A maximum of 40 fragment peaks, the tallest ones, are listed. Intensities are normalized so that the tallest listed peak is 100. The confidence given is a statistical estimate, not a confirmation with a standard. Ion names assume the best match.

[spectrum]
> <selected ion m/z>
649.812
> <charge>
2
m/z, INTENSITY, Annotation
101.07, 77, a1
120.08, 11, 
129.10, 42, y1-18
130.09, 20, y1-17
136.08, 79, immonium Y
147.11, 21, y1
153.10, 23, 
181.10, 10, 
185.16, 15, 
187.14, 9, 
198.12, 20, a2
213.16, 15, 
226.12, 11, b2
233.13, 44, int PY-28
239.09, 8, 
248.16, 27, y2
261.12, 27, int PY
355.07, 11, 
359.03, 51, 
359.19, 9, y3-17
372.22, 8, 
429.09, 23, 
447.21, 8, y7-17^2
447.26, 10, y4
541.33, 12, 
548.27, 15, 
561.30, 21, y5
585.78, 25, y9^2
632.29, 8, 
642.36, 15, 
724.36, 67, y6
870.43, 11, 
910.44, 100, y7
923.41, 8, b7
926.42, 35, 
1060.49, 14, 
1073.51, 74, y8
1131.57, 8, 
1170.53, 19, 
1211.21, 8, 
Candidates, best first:
1) [+57.0215]-APYWYNAQTK | 85%
Intensity explained: 68%; Backbone bonds with an ion: 9 of 9; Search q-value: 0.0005; Neutral mass: 1297.609 Da; Residues the ladder does not order: none

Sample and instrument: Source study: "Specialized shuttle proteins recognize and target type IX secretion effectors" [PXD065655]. Material from Flavobacterium johnsoniae was analysed. The sample: strain: CJ1827 (streptomycin-resistant derivative of ATCC 17061); material: cell lysate; medium: Casitone Yeast Extract (CYE); extract: anti-GFP co-immunoprecipitation after DSSO cross-linking. Proteins were subjected to digestion with trypsin. Acquisition was done on Q Exactive Plus. Charge deconvolution was applied to those fragments whose charge was readable.